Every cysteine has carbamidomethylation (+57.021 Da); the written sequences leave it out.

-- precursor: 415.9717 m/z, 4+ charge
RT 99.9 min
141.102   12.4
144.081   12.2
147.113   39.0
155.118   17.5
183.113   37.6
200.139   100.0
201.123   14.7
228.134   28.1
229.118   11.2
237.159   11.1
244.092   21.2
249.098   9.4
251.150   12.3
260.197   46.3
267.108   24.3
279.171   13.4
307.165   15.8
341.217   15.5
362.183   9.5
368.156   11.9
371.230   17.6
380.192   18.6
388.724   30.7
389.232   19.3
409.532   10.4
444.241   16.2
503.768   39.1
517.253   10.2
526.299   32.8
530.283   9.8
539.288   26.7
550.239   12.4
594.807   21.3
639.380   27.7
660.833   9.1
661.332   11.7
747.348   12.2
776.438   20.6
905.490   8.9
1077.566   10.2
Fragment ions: 147.113 = y1 | 260.197 = y2 | 526.299 = y4 | 639.380 = y5 | 776.438 = y6 | 388.724 = y6++ | 905.490 = y7 | 503.768 = y8++ | 1077.566 = y9 | 539.288 = y9++ | 660.833 = y11++ | 228.134 = b2 | 341.217 = b3 | 371.230 = y3-H2O | 444.241 = y7-H2O++ | 530.283 = y9-H2O++ | 594.807 = y10-NH3++ | 200.139 = a2 | 201.123 = internal-LD-CO | 229.118 = internal-LD | 244.092 = internal-DQ | 249.098 = internal-EH-H2O | 251.150 = internal-HL | 267.108 = internal-EH | 362.183 = internal-EHL-H2O | 368.156 = internal-TEH | 380.192 = internal-EHL | 517.253 = internal-EHLH | 661.332 = y11++ isotope
First choice: NLLDQATEHLHELK
Chance of being right: 0.99
Mods: none
Monoisotopic mass: 1659.8580 Da
Explained intensity: 79%
Cleavages seen: 10 of 13
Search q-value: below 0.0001
Protein: Restriction endonuclease type I HsdR N-terminal domain-containing protein (Bd2673, Q6MJU5)
Protein positions: 13-26
Protein's organism: Bdellovibrio bacteriovorus
Order not fixed by the main ion series: N1-L2, D4-Q5, H11-E12

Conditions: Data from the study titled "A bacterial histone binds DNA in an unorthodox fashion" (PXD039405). Conditions of this sample: organism: Bdellovibrio bacteriovorus; material: cells; extract: whole cell extract; method: Q Exactive, HCD, 120 min gradient. Proteins were proteolysed with trypsin. Fragmentation | HCD.